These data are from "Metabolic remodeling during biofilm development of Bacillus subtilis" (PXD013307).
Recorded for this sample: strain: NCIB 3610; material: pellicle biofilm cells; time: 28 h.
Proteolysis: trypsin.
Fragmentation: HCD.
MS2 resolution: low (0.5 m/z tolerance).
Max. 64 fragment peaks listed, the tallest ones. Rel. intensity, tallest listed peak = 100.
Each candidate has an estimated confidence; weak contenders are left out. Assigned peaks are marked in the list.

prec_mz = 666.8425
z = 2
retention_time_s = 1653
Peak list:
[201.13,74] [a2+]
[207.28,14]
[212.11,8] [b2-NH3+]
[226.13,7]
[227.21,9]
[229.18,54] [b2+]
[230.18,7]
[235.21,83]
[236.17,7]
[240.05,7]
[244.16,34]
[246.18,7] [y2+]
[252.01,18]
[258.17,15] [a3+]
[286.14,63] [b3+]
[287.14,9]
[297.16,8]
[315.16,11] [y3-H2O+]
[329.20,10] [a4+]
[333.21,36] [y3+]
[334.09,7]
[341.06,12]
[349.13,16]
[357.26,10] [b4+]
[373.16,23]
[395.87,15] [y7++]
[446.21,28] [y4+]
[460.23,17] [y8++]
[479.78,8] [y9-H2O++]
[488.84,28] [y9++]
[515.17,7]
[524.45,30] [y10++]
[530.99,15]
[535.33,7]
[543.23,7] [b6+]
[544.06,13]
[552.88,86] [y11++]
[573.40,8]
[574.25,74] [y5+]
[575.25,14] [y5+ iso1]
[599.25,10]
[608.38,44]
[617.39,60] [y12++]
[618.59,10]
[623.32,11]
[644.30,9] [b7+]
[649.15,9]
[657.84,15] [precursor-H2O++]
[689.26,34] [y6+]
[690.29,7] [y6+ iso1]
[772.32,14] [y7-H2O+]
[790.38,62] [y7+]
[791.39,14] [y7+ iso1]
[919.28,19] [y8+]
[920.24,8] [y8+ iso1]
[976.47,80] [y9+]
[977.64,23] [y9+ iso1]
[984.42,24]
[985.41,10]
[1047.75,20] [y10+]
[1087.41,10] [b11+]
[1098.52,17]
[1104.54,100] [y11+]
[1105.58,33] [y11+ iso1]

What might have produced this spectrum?
VEGAGETDKISAR (prob. 99%)